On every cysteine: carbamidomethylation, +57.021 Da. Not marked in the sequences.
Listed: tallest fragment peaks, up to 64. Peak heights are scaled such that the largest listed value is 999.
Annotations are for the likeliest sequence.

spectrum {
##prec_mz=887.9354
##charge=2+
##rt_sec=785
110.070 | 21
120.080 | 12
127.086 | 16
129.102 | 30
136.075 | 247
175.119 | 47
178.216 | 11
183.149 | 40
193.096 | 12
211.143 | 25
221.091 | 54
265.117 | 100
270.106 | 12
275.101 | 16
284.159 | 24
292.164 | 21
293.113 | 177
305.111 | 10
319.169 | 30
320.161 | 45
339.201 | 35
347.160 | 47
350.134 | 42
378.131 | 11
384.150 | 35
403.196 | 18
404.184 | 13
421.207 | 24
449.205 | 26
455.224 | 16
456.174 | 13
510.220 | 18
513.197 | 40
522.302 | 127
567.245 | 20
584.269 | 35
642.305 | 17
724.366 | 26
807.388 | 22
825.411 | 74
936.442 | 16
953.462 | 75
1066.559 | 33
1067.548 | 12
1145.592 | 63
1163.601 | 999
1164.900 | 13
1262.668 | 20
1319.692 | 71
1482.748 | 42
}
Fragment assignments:
m/z 120.080: imm. F
m/z 136.075: imm. Y
m/z 175.119: y1
m/z 183.149: int(PL-CO)
m/z 193.096: int(YG-CO)
m/z 211.143: int(PL)
m/z 221.091: int(YG)
m/z 265.117: a2
m/z 275.101: b2-H2O
m/z 293.113: b2
m/z 320.161: int(YGV)
m/z 339.201: int(PLQ)
m/z 350.134: int(EYG)
m/z 449.205: int(EYGV)
m/z 456.174: b3
m/z 513.197: b4
m/z 522.302: y4
m/z 642.305: int(PLQTSD)
m/z 724.366: y6
m/z 807.388: y7-H2O
m/z 825.411: y7
m/z 936.442: y8-NH3
m/z 953.462: y8
m/z 1066.559: y9
m/z 1145.592: y10-H2O
m/z 1163.601: y10
m/z 1262.668: y11
m/z 1319.692: y12
m/z 1482.748: y13
Rank 1: YEYGVPLQTSDSFLR
Probability: 0.99
Not ruled out: none
Modified residues: none

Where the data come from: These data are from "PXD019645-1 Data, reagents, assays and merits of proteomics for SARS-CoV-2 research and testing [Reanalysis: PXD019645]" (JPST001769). The data also served to build spectral libraries for DIA and PRM assays of SARS-CoV-2 proteins. Proteins were cut into peptides with trypsin. Instrument used: Orbitrap Fusion Lumos.